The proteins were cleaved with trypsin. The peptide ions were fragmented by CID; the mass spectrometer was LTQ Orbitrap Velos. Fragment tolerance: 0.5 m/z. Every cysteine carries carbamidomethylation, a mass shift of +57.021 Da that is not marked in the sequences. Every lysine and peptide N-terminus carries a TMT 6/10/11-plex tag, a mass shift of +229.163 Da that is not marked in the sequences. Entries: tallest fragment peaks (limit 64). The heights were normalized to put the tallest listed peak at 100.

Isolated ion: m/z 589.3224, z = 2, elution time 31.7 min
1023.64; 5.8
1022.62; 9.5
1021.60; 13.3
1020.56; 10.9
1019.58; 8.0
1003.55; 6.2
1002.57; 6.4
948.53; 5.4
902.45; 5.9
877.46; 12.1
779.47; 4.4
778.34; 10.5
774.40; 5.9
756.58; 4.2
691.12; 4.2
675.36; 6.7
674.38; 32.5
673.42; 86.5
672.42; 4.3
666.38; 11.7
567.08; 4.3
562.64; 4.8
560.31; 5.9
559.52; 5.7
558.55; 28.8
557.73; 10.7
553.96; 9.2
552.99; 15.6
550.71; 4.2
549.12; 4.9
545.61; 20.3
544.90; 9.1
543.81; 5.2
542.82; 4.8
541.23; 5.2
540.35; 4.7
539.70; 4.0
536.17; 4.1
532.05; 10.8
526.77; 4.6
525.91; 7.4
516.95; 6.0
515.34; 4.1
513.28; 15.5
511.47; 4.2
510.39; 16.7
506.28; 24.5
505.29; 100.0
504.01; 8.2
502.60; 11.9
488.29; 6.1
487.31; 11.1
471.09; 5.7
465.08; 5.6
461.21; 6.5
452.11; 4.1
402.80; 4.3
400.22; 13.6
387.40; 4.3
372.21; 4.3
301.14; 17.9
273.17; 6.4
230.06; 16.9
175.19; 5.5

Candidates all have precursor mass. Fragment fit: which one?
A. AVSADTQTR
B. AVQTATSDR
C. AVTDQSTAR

A, AVSADTQTR. Ion types: b and y; matched: 13 for A, 7 for B and 7 for C.

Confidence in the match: secure, 99%
Explained peaks:
  505.29 y4
  673.42 b5
  674.38 b5 isotope
  506.28 y4 isotope
  301.14 b1
  400.22 b2
  877.46 y8
  487.31 b3
  778.34 y7
  273.17 a1
  1003.55 b8
  774.40 b6
  902.45 b7
  175.19 y1
  540.35 b4-18
  779.47 y7 isotope
  372.21 a2